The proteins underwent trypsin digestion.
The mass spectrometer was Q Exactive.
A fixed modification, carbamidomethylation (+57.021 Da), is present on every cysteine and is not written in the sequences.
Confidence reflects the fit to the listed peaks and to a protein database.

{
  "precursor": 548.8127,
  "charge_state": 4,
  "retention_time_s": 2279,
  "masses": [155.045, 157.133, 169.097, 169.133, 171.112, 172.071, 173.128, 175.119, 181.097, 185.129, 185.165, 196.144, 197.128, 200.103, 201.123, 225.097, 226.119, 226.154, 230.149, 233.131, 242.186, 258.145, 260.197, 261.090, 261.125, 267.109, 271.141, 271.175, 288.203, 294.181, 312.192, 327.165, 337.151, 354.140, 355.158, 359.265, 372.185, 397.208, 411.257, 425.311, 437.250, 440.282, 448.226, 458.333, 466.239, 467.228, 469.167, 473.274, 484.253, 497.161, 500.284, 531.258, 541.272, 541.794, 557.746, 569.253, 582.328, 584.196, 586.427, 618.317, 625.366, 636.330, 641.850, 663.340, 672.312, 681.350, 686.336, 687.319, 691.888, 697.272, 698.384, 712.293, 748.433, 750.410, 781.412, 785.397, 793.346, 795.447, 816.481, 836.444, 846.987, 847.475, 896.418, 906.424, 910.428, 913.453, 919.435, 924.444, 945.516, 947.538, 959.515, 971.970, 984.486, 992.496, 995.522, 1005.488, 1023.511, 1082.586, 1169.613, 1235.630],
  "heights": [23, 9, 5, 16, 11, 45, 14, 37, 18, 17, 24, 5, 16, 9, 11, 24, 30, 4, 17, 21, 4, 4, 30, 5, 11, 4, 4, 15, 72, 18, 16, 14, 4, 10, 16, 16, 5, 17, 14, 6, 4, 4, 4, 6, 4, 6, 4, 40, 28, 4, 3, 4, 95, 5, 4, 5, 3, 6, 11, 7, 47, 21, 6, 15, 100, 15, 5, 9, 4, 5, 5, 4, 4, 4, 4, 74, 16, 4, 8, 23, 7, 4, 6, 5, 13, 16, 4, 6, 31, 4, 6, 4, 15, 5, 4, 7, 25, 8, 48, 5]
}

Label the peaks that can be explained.
b2-NH3 155.045; b2 172.071; y5^3 196.144; y2-H2O 242.186; y2 260.197; b3 271.141; int(PTI-H2O) 294.181; int(PTI) 312.192; int(SHE) 354.140; b4-NH3 355.158; y3 359.265; b4 372.185; int(PTIV) 411.257; int(VISH) 437.250; y4 458.333; int(ISHE) 467.228; int(SHED) 469.167; y8^2 473.274; int(HEDD) 497.161; b5 500.284; y9^2 541.794; y5 586.427; y11^2 641.850; b7-NH3 681.350; b7 698.384; y7 816.481; y15^2 846.987; y8 945.516; y9 1082.586; y10 1169.613

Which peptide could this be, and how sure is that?
  GNVTKPTIVISHEDDKVVIK (confident)

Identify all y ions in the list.
y2, y3, y4, y5, y7, y8, y9, y10, y11 and y15.

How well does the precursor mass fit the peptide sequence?
Compared with the calculated m/z (548.8126), the error amounts to +0.2 ppm.

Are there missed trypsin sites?
Missed sites: 1, after K16.

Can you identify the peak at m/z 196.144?
The peak at m/z 196.144 comes from y5^3, that is, the last 5 residues (KVVIK), charge 3+.